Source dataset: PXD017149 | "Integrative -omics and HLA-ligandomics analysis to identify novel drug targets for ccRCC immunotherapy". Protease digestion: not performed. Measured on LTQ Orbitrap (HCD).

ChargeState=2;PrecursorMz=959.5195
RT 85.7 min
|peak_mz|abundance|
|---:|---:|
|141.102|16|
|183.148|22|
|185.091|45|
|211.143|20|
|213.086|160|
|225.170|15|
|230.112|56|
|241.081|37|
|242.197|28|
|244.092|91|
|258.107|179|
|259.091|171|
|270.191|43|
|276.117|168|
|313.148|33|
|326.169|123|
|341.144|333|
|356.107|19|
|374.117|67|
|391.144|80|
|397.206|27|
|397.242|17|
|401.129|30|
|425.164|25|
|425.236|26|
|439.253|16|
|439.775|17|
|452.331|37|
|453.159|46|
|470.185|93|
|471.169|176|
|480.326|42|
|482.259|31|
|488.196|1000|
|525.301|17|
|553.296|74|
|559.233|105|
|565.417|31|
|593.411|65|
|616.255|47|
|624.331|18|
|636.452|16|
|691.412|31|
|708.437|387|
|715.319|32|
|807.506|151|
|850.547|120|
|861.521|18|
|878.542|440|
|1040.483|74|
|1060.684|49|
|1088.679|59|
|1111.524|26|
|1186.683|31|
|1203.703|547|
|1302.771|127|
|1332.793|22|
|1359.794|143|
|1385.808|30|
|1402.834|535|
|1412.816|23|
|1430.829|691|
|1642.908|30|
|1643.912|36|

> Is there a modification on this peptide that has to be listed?
No, none.

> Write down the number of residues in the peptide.
Residues: 18.

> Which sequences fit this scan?
RLPIIDVAPLDVGAPDQE
Confidence: high, 99%

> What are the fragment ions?
m/z 276.117: y2+
m/z 391.144: y3+
m/z 488.196: y4+
m/z 559.233: y5+
m/z 616.255: y6+
m/z 715.319: y7+
m/z 1040.483: y10+
m/z 1111.524: y11+
m/z 270.191: b2+
m/z 480.326: b4+
m/z 593.411: b5+
m/z 708.437: b6+
m/z 807.506: b7+
m/z 878.542: b8+
m/z 1088.679: b10+
m/z 1203.703: b11+
m/z 1302.771: b12+
m/z 1359.794: b13+
m/z 1430.829: b14+
m/z 1642.908: b16+
m/z 258.107: y2-H2O+
m/z 259.091: y2-NH3+
m/z 374.117: y3-NH3+
m/z 470.185: y4-H2O+
m/z 471.169: y4-NH3+
m/z 691.412: b6-NH3+
m/z 861.521: b8-NH3+
m/z 1186.683: b11-NH3+
m/z 1412.816: b14-H2O+
m/z 242.197: a2+
m/z 452.331: a4+
m/z 565.417: a5+
m/z 850.547: a8+
m/z 1060.684: a10+
m/z 1402.834: a14+
m/z 183.148: LP-CO internal
m/z 185.091: PD-CO internal
m/z 211.143: LP internal
m/z 213.086: PD internal
m/z 244.092: DQ internal
m/z 326.169: PLD internal
m/z 341.144: PDQ internal
m/z 397.206: APLD internal
m/z 425.236: PLDV internal
m/z 439.253: PIID internal
m/z 482.259: PLDVG internal
m/z 553.296: PLDVGA internal
m/z 1643.912: b16+ M+1

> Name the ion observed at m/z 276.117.
At m/z 276.117: y2+, corresponding to the last 2 residues (QE), charge 1+.

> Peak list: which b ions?
b2, b4, b5, b6, b7, b8, b10, b11, b12, b13, b14 and b16.